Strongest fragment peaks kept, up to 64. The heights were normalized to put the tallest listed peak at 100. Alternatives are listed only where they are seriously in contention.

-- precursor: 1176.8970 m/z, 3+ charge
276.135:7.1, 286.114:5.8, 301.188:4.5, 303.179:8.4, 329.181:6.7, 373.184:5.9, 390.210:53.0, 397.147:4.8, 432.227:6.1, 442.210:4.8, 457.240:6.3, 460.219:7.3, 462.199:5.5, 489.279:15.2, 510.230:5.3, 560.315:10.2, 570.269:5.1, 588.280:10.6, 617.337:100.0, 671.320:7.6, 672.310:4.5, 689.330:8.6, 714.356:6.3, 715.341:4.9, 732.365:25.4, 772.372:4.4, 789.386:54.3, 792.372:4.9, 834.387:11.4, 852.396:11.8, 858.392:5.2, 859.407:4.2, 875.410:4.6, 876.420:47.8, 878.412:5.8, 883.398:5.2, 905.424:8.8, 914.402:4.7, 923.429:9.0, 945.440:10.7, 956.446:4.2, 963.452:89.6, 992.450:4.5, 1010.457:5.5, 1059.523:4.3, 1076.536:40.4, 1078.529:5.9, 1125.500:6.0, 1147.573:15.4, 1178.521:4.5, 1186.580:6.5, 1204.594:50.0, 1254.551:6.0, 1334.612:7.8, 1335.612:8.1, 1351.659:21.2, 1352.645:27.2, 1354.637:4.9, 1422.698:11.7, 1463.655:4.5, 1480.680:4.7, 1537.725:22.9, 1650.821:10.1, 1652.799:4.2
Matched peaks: 303.18 -> y2 | 390.21 -> y3 | 489.28 -> y4 | 560.32 -> y5 | 617.34 -> y6 | 732.37 -> y7 | 789.39 -> y8 | 876.42 -> y9 | 963.45 -> y10 | 1076.54 -> y11 | 1147.57 -> y12 | 1204.59 -> y13 | 1351.66 -> y14 | 1422.70 -> y15 | 1537.73 -> y16 | 1650.82 -> y17 | 460.22 -> b5 | 588.28 -> b6 | 689.33 -> b7 | 852.40 -> b8 | 923.43 -> b9 | 1010.46 -> b10 | 1125.50 -> b11 | 1480.68 -> b14 | 373.18 -> y3-17 | 714.36 -> y7-18 | 715.34 -> y7-17 | 945.44 -> y10-18 | 1186.58 -> y13-18 | 442.21 -> b5-18 | 570.27 -> b6-18 | 671.32 -> b7-18 | 672.31 -> b7-17 | 834.39 -> b8-18 | 905.42 -> b9-18 | 992.45 -> b10-18 | 1334.61 -> b13-18 | 1463.66 -> b14-17 | 432.23 -> a5 | 276.14 -> internal AFG | 286.11 -> internal NNG | 329.18 -> internal TGGL | 1335.61 -> b13-18 isotope
Interpretation: MTGGLQTYASDQVQNNGLIDAFGALSSGN(+0.98)GAVSQR
Certainty: high, 99%
Next best: -
PTMs: deamidation on N29
Formula: C147H234N44O55S
Calculated monoisotopic mass: 3527.6587 Da
Matched intensity: 86%
Bonds covered: 24 of 34
Precursor neutral mass: 3527.669 Da

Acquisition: Derived from Homo sapiens. Sample details: material: colon mucosa biopsy; clinical group: rheumatoid arthritis, gastrointestinal healthy; method: label-free LC-MS/MS, Q Exactive Plus, positive DDA. Protein cleavage by trypsin. Fragmentation: HCD.